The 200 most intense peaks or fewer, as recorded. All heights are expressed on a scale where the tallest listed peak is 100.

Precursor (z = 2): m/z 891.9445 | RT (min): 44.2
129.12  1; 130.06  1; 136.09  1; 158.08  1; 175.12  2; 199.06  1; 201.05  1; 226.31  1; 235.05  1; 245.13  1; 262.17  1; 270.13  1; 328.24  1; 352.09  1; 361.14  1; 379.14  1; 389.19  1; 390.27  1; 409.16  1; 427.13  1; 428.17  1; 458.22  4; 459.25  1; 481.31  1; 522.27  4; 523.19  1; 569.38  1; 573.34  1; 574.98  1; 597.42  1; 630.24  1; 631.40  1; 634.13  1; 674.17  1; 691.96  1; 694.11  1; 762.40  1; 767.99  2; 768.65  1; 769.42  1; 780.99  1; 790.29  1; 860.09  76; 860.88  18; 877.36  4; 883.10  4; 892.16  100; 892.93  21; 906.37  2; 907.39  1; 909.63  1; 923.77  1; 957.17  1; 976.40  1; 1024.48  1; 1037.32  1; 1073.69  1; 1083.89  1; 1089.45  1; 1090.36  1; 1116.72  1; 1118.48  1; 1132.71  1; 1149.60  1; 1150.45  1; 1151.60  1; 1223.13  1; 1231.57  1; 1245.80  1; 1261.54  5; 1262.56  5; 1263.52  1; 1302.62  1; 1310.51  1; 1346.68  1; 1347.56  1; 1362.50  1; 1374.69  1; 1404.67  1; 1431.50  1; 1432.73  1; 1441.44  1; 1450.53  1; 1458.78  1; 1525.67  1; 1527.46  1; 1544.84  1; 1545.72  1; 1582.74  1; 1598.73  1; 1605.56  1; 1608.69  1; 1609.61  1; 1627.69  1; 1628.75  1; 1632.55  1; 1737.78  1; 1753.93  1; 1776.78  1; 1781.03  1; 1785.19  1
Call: YGASVRQDVLGDLM[+15.9949]SR (prob. 90%)
Chemical formula: C74H123N23O26S; Calculated monoisotopic mass: 1781.8730 Da; Error: +0.8 ppm; Cleavages seen: 3 of 15; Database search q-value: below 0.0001
Peak assignments:
y1	175.12
y4	522.27
y8	906.37
b8	877.36
b12	1261.54
precursor-H2O²⁺	883.10
y4 iso1	523.19
y8 iso1	907.39
b12 iso1	1262.56

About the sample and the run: Enzymatic digestion was performed using trypsin. Instrument: Orbitrap Fusion; fragmentation: HCD. The fragment scans are low resolution (about ±0.5 m/z).